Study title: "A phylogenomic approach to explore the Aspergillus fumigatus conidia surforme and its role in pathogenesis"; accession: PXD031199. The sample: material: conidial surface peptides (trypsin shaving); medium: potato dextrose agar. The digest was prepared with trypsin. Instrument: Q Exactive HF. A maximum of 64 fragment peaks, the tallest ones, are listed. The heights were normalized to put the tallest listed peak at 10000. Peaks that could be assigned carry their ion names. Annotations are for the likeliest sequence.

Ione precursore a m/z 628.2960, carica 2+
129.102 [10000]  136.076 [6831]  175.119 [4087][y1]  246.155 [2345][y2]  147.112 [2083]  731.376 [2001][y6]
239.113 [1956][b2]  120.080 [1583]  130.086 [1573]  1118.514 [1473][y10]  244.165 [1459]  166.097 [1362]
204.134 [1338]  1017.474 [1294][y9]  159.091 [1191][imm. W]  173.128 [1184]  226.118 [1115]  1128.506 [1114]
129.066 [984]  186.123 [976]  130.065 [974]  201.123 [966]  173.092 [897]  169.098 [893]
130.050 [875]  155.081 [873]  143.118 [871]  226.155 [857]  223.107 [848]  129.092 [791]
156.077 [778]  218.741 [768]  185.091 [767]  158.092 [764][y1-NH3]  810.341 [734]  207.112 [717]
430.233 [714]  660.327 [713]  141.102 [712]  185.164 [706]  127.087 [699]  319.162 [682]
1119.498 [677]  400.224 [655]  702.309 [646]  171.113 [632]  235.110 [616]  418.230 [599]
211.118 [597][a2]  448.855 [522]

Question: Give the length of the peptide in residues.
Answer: The peptide has 11 residues.

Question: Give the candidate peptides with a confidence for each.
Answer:
1. HTNGDAWVEAR, confident

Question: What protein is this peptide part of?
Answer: Iron-sulfur cluster biogenesis chaperone, mitochondrial (An16g05090, A0A9W6EAB2, Aspergillus niger), residues 138 to 148 (other genes whose proteins hold it: 8).

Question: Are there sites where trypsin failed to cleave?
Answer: None.

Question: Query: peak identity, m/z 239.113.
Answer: It is b2 at m/z 239.113: the first 2 residues (HT), charge 1+.